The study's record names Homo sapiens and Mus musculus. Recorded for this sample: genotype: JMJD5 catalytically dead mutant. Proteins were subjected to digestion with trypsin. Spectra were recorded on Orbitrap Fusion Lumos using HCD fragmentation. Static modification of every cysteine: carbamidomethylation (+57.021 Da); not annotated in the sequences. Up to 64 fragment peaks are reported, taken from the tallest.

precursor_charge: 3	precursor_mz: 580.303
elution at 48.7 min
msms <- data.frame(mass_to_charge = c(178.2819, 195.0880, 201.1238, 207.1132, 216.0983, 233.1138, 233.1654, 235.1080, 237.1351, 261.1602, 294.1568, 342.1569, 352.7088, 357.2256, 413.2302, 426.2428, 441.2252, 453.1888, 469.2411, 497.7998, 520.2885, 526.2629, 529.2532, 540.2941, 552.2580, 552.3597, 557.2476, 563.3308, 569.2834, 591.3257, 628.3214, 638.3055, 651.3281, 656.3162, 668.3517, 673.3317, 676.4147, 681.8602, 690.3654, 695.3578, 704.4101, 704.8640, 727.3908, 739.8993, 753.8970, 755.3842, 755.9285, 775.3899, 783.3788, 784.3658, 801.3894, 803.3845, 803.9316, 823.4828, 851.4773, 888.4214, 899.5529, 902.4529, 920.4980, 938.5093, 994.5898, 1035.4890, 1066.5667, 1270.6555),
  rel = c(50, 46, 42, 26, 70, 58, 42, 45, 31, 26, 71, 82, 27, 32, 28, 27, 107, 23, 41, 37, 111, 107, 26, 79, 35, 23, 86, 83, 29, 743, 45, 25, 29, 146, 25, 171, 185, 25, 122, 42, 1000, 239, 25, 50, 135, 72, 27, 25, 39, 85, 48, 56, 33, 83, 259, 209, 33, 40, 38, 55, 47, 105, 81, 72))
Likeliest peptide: RSLYALFSQFGHVVD (99%)
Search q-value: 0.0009; Observed mass: 1737.887 Da; Peptide ends: one end was not made by the enzyme; Order not fixed by the main ion series: R1-L3, H12-V13, V14-D15
What each peak is: 704.4101 (b6) | 591.3257 (b5) | 851.4773 (b7) | 888.4214 (y8) | 676.4147 (a6) | 673.3317 (y6) | 753.8970 (b13(2+)) | 520.2885 (b4) | 441.2252 (internal FGHV) | 526.2629 (y5) | 1035.4890 (y9) | 784.3658 (y7-17) | 563.3308 (a5) | 823.4828 (a7) | 342.1569 (internal FGH) | 1066.5667 (b9) | 1270.6555 (b11) | 294.1568 (internal GHV) | 216.0983 (internal SQ) | 233.1138 (y2) | 938.5093 (b8) | 801.3894 (y7) | 195.0880 (internal GH) | 235.1080 (internal YA) | 201.1238 (internal SL) | 695.3578 (b12-18(2+)) | 233.1654 (internal LF-28) | 469.2411 (y4) | 783.3788 (y7-18) | 920.4980 (b8-18) | 357.2256 (b3) | 237.1351 (internal HV) | 426.2428 (b7(2+)) | 352.7088 (b6(2+)) | 261.1602 (internal LF) | 207.1132 (internal YA-28)